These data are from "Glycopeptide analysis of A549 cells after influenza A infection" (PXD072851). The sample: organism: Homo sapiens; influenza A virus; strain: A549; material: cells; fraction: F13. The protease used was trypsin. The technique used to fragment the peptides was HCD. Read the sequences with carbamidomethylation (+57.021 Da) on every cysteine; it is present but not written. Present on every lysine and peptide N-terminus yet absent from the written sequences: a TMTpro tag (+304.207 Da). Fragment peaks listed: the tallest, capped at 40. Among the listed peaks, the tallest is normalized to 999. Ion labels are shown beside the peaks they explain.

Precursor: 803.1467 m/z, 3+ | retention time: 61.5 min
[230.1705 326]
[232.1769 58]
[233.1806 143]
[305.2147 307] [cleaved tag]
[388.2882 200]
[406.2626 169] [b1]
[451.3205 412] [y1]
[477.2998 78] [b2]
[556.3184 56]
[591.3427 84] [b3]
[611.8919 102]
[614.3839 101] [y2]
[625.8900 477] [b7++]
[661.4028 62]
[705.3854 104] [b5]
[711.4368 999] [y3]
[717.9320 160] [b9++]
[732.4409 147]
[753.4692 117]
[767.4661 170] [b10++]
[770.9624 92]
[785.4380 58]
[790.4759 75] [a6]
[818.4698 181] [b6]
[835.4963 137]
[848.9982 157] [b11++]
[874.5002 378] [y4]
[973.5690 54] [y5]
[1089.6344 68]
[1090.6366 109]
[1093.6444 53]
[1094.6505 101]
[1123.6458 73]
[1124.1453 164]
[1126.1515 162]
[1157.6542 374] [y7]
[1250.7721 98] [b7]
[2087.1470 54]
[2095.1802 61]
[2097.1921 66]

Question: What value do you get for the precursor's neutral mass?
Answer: The neutral mass is 2406.418 Da, from (m/z − 1.00728) × 3.

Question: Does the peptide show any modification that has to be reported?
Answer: None to report.

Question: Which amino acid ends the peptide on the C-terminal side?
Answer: Residue: lysine (K).

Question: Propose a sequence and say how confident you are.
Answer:
1) TANGGLKPSVYPYK, near certain, 99%

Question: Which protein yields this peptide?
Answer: Zinc finger and BTB domain-containing protein 38 (ZBTB38, Q8NAP3, Homo sapiens), residues 551 to 564.

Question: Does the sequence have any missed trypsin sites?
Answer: None were missed.